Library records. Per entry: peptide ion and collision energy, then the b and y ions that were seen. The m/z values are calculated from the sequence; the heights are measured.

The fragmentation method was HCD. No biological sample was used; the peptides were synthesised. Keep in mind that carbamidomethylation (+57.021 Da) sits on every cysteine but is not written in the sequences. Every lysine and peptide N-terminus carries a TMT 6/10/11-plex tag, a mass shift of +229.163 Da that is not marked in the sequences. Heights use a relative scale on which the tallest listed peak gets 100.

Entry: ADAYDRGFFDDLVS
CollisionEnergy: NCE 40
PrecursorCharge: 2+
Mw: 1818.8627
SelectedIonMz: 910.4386
mass: [205.118, 301.207, 416.234, 487.271, 489.746, 563.280, 636.814, 650.335, 694.328, 695.325, 702.825, 751.841, 765.362, 808.383, 857.917, 921.463, 1055.516, 1272.621, 1387.648, 1404.643, 1502.675]
ab: [6, 22, 73, 23, 3, 4, 6, 22, 43, 11, 4, 100, 41, 8, 3, 2, 9, 2, 4, 6, 5]
annotation: ["y2", "b1", "b2", "b3", "b7^2", "b8^2", "b9^2", "b4", "b10^2", "y6", "y12^2", "b11^2", "b5", "b12^2", "b13^2", "b6", "y9", "b9", "b10", "y12", "b11"]

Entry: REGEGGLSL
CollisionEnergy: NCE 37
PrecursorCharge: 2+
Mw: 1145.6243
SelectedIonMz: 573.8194
mass: [132.102, 219.134, 332.218, 351.193, 379.703, 386.271, 408.214, 464.756, 508.272, 515.314, 572.335, 701.378, 758.399, 815.421, 928.505, 1015.537]
ab: [46, 100, 1, 29, 10, 10, 60, 54, 64, 4, 2, 15, 6, 34, 15, 4]
annotation: ["y1", "y2", "y3", "b4^2", "b5^2", "b1", "b6^2", "b7^2", "b8^2", "b2", "b3", "b4", "b5", "b6", "b7", "b8"]

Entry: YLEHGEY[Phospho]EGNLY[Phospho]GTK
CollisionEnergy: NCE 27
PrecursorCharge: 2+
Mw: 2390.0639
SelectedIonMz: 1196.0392
mass: [376.276, 393.234, 477.323, 506.318, 534.345, 635.360, 772.419, 777.375, 829.441, 878.863, 890.459, 958.483, 999.926, 1004.502, 1061.523, 1190.566, 1201.513, 1330.555, 1387.577, 1433.595, 1501.620, 1614.704, 1619.659, 1756.718, 1857.734, 1998.845]
ab: [61, 41, 15, 51, 56, 100, 75, 21, 14, 7, 16, 33, 17, 7, 45, 7, 15, 24, 4, 14, 8, 7, 24, 18, 10, 8]
annotation: ["y1", "b1", "y2", "b2", "y3", "b3", "b4", "y4", "b5", "y12^2", "y5", "b6", "y14^2", "y6", "y7", "y8", "b7", "b8", "b9", "y9", "b10", "b11", "y11", "y12", "b12", "y14"]

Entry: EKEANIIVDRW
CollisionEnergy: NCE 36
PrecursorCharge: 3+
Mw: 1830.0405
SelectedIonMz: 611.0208
mass: [359.213, 361.198, 423.260, 458.779, 515.800, 572.342, 575.294, 628.884, 678.419, 688.378, 735.932, 736.925, 801.462, 915.505, 986.542, 1030.593, 1115.584]
ab: [7, 60, 33, 20, 100, 80, 20, 53, 13, 27, 67, 27, 20, 13, 20, 7, 7]
annotation: ["b1", "y2", "b3^2", "b4^2", "b5^2", "b6^2", "y4", "b7^2", "b8^2", "y5", "b9^2", "y10^2", "y6", "y7", "y8", "b5", "y9"]

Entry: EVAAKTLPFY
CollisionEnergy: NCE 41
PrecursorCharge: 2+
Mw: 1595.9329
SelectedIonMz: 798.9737
mass: [182.081, 329.150, 359.213, 426.202, 458.281, 479.310, 529.318, 529.834, 539.286, 586.376, 600.355, 634.903, 708.437, 957.613, 997.592, 1058.661, 1068.629, 1139.666, 1171.745, 1238.735]
ab: [2, 21, 74, 14, 51, 55, 76, 100, 2, 45, 49, 2, 4, 17, 7, 10, 3, 3, 3, 2]
annotation: ["y1", "y2", "b1", "y3", "b2", "b5^2", "b3", "b6^2", "y4", "b7^2", "b4", "b8^2", "b9^2", "b5", "y6", "b6", "y7", "y8", "b7", "y9"]

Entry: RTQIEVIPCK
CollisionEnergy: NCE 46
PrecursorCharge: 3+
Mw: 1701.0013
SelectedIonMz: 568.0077
mass: [193.639, 244.163, 268.657, 308.192, 317.183, 364.734, 376.276, 386.271, 429.256, 478.790, 487.319, 536.306, 615.378, 633.359, 728.462, 746.443, 857.504, 956.573]
ab: [2, 3, 2, 17, 7, 10, 58, 8, 100, 10, 8, 54, 9, 62, 7, 4, 58, 8]
annotation: ["b1^2", "b2^2", "y2^2", "b3^2", "y3^2", "b4^2", "y1", "b1", "b5^2", "b6^2", "b2", "y2", "b3", "y3", "b4", "y4", "b5", "b6"]

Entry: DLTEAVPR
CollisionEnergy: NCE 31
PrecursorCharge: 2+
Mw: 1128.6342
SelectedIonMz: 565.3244
mass: [175.119, 272.172, 345.197, 371.240, 442.277, 458.281, 559.329, 571.320, 672.367, 688.371, 759.409, 785.452, 858.477, 955.530]
ab: [24, 35, 36, 5, 79, 13, 16, 7, 18, 81, 90, 44, 100, 6]
annotation: ["y1", "y2", "b1", "y3", "y4", "b2", "b3", "y5", "y6", "b4", "b5", "y7", "b6", "b7"]